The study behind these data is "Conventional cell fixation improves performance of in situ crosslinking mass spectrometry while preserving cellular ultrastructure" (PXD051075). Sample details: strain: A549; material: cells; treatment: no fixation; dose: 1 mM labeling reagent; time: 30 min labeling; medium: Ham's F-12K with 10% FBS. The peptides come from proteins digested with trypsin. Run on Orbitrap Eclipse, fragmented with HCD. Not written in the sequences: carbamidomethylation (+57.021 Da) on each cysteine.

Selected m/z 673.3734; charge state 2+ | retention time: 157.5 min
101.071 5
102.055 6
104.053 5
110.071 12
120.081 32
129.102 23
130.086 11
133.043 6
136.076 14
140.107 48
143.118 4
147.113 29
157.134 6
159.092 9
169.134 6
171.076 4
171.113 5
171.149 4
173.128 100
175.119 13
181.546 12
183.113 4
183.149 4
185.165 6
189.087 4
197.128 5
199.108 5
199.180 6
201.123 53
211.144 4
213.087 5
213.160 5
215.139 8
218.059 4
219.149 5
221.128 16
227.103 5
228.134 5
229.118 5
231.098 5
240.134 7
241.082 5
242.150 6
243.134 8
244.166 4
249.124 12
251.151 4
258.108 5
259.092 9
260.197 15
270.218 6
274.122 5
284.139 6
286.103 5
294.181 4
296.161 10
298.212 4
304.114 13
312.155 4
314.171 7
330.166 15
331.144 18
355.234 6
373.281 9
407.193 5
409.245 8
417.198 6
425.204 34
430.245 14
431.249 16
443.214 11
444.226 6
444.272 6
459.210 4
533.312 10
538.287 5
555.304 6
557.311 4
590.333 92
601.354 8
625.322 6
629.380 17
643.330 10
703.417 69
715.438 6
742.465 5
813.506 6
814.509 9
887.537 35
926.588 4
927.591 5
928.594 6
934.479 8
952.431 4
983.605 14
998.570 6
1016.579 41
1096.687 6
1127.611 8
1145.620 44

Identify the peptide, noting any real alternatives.
SLEEK[+56.0262]IGCLLK
Estimated probability: 90%

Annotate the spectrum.
  147.11 y1+
  260.20 y2+
  373.28 y3+
  533.31 y4+
  590.33 y5+
  703.42 y6+
  887.54 y7+
  444.27 y7++
  1016.58 y8+
  1145.62 y9+
  201.12 b2+
  330.17 b3+
  459.21 b4+
  643.33 b5+
  129.10 y1-H2O+
  130.09 y1-NH3+
  998.57 y8-H2O+
  1127.61 y9-H2O+
  183.11 b2-H2O+
  312.16 b3-H2O+
  625.32 b5-H2O+
  173.13 a2+
  143.12 int IG-CO
  171.11 int IG
  215.14 int LE-CO
  218.06 int GC
  231.10 int EE-CO
  241.08 int EE-H2O
  243.13 int LE
  259.09 int EE
  270.22 int K[+56.0262]I-CO
  274.12 int CL
  296.16 int EK[+56.0262]-H2O
  298.21 int K[+56.0262]I
  314.17 int EK[+56.0262]
  331.14 int IGC
  355.23 int K[+56.0262]IG
  425.20 int EEK[+56.0262]-H2O
  443.21 int EEK[+56.0262]
  444.23 int IGCL
  102.06 imm E
  133.04 imm C(cam)